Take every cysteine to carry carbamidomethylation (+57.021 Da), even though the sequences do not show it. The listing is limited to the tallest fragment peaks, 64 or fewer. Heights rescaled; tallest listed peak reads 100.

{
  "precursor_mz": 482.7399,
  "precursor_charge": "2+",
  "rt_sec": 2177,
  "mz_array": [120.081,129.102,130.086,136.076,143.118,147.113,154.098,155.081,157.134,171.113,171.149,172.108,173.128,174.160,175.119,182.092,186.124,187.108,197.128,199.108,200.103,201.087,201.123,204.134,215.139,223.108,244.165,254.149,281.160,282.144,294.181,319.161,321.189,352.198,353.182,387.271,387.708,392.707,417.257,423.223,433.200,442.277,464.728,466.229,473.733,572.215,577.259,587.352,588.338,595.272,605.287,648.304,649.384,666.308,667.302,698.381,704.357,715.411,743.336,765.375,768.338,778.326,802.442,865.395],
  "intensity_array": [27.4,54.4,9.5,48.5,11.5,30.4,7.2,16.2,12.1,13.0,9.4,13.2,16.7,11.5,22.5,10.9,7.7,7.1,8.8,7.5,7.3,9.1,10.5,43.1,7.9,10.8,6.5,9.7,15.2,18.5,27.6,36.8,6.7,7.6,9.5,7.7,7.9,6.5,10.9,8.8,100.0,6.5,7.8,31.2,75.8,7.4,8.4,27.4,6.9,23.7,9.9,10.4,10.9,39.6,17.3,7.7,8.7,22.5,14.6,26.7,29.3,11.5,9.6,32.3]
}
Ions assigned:
mz,ion
120.081,Imm-F
129.102,y1-H2O
130.086,y1-NH3
143.118,internal-AV-CO
147.113,y1
171.113,internal-AV
172.108,a2
182.092,b2-H2O
186.124,y2-H2O
187.108,y2-NH3
200.103,b2
201.087,internal-AE
204.134,y2
281.160,b3-H2O
282.144,b3-NH3
319.161,y3
352.198,b4-H2O
353.182,b4-NH3
466.229,y4
473.733,parent-H2O^2
577.259,y5-H2O
595.272,y5
648.304,y6-H2O
666.308,y6
743.336,b7-H2O
765.375,y7
Shortlist:
1. QAVAEFN(deam)GK (99%)
Mods: deamidation on N7; Monoisotopic mass: 963.4662 Da; Precursor error: -0.9 ppm; Intensity explained: 48%; Bond coverage: 7 of 8; Taxon: Candida albicans

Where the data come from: Taxon: Candida albicans. Sample details: strain: SC5314; material: biofilm-derived extracellular vesicles; medium: RPMI 1640 with HEPES; time: 48 h biofilm growth. The proteins had been digested by trypsin. The peptides were measured on Q Exactive HF.